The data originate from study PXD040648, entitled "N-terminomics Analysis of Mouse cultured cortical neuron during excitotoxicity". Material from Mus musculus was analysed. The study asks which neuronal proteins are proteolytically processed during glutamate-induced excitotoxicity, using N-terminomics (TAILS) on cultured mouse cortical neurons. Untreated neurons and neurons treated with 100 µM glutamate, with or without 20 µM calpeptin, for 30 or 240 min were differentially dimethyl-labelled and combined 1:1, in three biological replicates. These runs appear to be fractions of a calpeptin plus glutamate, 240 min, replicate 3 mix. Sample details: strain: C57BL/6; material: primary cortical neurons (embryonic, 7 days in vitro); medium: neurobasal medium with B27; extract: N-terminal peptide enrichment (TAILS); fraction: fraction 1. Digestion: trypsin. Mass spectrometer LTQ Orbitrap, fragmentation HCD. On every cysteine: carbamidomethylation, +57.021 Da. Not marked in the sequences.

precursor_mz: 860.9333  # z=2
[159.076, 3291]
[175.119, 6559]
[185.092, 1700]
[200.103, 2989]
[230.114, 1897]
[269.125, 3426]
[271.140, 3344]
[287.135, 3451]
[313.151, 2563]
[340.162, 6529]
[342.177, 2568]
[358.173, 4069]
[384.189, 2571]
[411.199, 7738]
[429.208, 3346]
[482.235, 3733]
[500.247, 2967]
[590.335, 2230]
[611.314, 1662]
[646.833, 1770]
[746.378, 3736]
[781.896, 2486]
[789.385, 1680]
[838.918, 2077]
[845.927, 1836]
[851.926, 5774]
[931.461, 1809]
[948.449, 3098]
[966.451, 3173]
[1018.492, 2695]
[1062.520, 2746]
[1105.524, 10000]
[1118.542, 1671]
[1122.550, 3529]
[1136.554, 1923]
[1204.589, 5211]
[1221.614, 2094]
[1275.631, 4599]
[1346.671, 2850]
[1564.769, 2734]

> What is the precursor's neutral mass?
1719.852 Da; that is (m/z − 1.00728) times 2.

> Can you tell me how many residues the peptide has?
The peptide has 19 residues.

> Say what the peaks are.
175.119 is y1 +R, 590.335 is y5, 1122.550 is y11, 1221.614 is y12 +V, 611.314 is y12^2+, 646.833 is y13^2+ +A, 746.378 is y16^2+ +GAA, 781.896 is y17^2+ +A, 159.076 is b2 +SA, 230.114 is b3 +A, 287.135 is b4 +G, 358.173 is b5 +A, 429.208 is b6 +A, 500.247 is b7 +A, 789.385 is y7-NH3, 931.461 is y9-NH3, 1018.492 is y10-NH3, 1105.524 is y11-NH3, 1204.589 is y12-NH3, 1275.631 is y13-NH3, 1346.671 is y14-NH3, 269.125 is b4-H2O, 340.162 is b5-H2O, 411.199 is b6-H2O, 482.235 is b7-H2O, 851.926 is precursor-H2O^2+, 200.103 is int AAG, 271.140 is int AAGA

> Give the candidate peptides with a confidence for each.
SAAGAAAVSSAASETGTRR, 99%

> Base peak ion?
The peak at m/z 1105.524 is assigned to y11-NH3, which represents the last 11 residues (SSAASETGTRR), charge 1+ after loss of ammonia.

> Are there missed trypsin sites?
Total missed: 1 (after R18).

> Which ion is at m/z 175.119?
At m/z 175.119: y1, corresponding to the last residue (R), charge 1+.

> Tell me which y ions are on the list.
y1, y5, y11, y12, y13, y16 and y17.